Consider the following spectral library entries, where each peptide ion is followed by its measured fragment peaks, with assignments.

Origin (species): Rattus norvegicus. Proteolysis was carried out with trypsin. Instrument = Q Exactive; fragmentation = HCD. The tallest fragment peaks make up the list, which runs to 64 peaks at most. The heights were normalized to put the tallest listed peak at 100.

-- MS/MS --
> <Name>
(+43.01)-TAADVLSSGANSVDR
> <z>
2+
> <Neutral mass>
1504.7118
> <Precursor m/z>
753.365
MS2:
(892.410 100) = y9
(402.162 96) = b4
(1005.494 73) = y10
(805.379 41) = y8
(501.231 39) = b5
(718.348 34) = y7
(198.087 33) = b2-H2O
(175.119 32) = y1
(258.109 26) = int(AAD)
(287.134 25) = b3
(359.156 25)
(1219.586 21) = y12
(216.098 19) = b2
(201.123 18) = int(LS)
(1104.568 17) = y11
(173.128 14) = int(LS-CO)
(927.460 12)
(590.290 10) = y5
(173.092 9)
(661.325 9) = y6
(988.480 9)
(614.320 9) = b6
(147.113 8)
(928.449 8)
(613.330 8)
(290.146 8) = y2
(473.232 7) = a5
(1042.520 7)
(229.118 7)
(596.314 6)
(987.485 6) = y10-H2O
(458.221 4)
(477.251 4)
(438.270 4)
(476.247 4) = y4
(145.061 4) = b1
(259.140 4) = a3
(1116.615 4)
(662.317 4)
(875.385 3) = y9-NH3
(862.423 3)
(159.091 3)
(790.429 3)
(402.216 3)
(970.473 3)
(1072.567 3)
(244.130 3)
(859.449 3)
(1030.412 3)
(856.393 3)
(839.388 3)
(341.217 3)
(1003.548 3)
(244.165 3)
(389.214 3) = y3
(940.432 3)
(341.144 3)
(242.149 2)
(240.096 2)
(226.118 2)
(233.128 2)
(402.121 2)
(867.419 2)
(183.113 2) = int(LS-H2O)
Confidence in the match: fairly high

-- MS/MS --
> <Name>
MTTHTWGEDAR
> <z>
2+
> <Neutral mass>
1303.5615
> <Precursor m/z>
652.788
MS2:
(246.155 100) = y2
(834.371 76) = y7
(733.325 50) = y6
(175.119 25) = y1
(239.113 23) = int(TH)
(486.220 21) = y8²⁺
(971.435 20) = y8
(547.245 20) = y5
(477.214 17) = y8-H2O²⁺
(1072.479 14) = y9
(643.786 12) = precursor-H2O²⁺
(572.249 11) = b5
(538.341 11)
(527.738 11) = y9-H2O²⁺
(443.205 11) = a4
(471.201 10) = b4
(211.118 10) = int(TH-CO)
(1059.416 9) = b9
(816.359 9) = y7-H2O
(425.195 8) = int(HTW)
(160.079 8)
(530.327 8)
(528.234 7) = y9-NH3²⁺
(361.181 7) = y3
(340.160 7) = int(TTH)
(221.103 7) = int(TH-H2O)
(205.100 6) = a2
(1086.472 6)
(730.385 6)
(708.273 6)
(587.267 5) = y10²⁺
(195.087 5)
(636.342 5)
(316.132 5) = b3-H2O
(554.235 5) = b5-H2O
(953.409 3)
(215.084 3) = b2-H2O
(770.350 3)
(158.092 3) = y1-NH3
(1041.405 3) = b9-H2O
(546.259 3)
(588.308 3)
(246.181 3)
(594.811 3)
(1085.472 3)
(688.394 3)
(537.245 3) = y9²⁺ iso1
(355.069 3)
(233.095 3) = b2
(543.245 3)
(453.189 3) = b4-H2O
(359.028 3)
(322.150 3) = int(TTH-H2O)
(147.112 2)
(536.740 2) = y9²⁺
(726.283 2)
(769.344 2)
(1044.488 2)
(193.107 2)
(659.344 2)
(218.149 2)
(578.765 2) = y10-H2O²⁺ iso1
(916.433 2)
(578.263 2) = y10-H2O²⁺
Confidence in the match: high

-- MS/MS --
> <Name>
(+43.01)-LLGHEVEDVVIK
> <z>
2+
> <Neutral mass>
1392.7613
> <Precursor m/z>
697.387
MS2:
(938.469 100)
(175.086 88)
(147.113 79) = y1
(260.196 68) = y2
(936.439 64) = b8
(801.424 62)
(613.329 55)
(1035.508 48) = b9
(534.290 47) = y9²⁺
(930.517 43) = y8
(700.372 42)
(992.487 41)
(675.884 40)
(1037.535 39)
(157.097 35) = b1
(159.092 34)
(619.344 33) = y11²⁺
(562.802 31) = y10²⁺
(991.466 30)
(458.334 30) = y4
(201.123 30)
(158.060 30)
(229.117 29)
(893.430 29)
(330.129 28)
(1124.594 26) = y10
(1134.583 26) = b10
(195.088 26)
(1166.598 25)
(593.304 23) = b5
(1091.580 23)
(227.102 22)
(888.425 22)
(741.415 21)
(879.422 21)
(459.171 21)
(469.744 20)
(978.494 20)
(324.129 20) = int(GHE)
(310.098 20)
(766.338 19)
(175.118 19)
(865.406 19)
(187.107 19)
(579.237 19)
(780.340 19)
(920.429 19)
(749.365 19)
(464.259 19) = b4
(359.266 18) = y3
(678.302 18)
(777.375 18)
(650.301 18)
(689.377 17)
(272.171 17)
(344.145 17) = int(VED)
(854.504 17)
(331.197 16)
(748.353 16)
(692.372 16) = b6
(876.440 16)
(173.129 16)
(167.093 15)
(1104.555 15)
Confidence in the match: fairly high

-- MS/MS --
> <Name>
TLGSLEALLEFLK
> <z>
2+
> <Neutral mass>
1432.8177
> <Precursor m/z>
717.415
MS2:
(187.143 100) = a2
(1220.687 30) = y11 iso1
(1219.690 29) = y11
(215.138 25) = b2
(962.548 16) = y8
(833.511 13) = y7
(649.389 12) = y5
(407.264 11) = y3
(536.305 10) = y4
(147.112 9) = y1
(762.474 9) = y6
(1075.637 8) = y9
(243.133 7) = int(LE)
(314.170 7) = int(LEA)
(260.196 6) = y2
(341.180 6) = b4-H2O
(571.305 6)
(427.251 6) = int(LEAL)
(240.132 5) = int(LGS-H2O)
(272.158 5) = b3
(143.117 5) = int(LG-CO)
(1163.671 4)
(553.293 4)
(518.296 4) = y4-H2O
(359.191 4) = b4
(813.435 3)
(700.357 3)
(390.199 3) = int(LEF)
(1202.690 3)
(258.145 3) = int(LGS)
(173.128 3) = int(SL-CO)
(458.222 3)
(283.142 3)
(847.419 3)
(801.413 3)
(944.532 3) = y8-H2O
(1162.655 3)
(142.122 3)
(1201.671 3) = y11-H2O
(814.423 3)
(960.507 3)
(356.217 3) = int(LLE)
(440.213 3)
(201.122 3) = int(SL)
(201.086 2) = int(EA)
(503.280 2) = int(LLEF)
(556.301 2)
(227.175 2) = int(LL)
(277.117 2) = int(EF)
(197.127 1) = b2-H2O
(574.323 1)
(254.149 1) = b3-H2O
(455.253 1)
(687.401 1)
(938.480 1)
(159.091 1)
(261.159 1) = int(FL)
(666.377 1)
(145.060 1) = int(GS)
(171.112 1) = int(LG)
(682.345 1)
(200.139 1)
(660.386 1)
(175.119 1)
Confidence in the match: high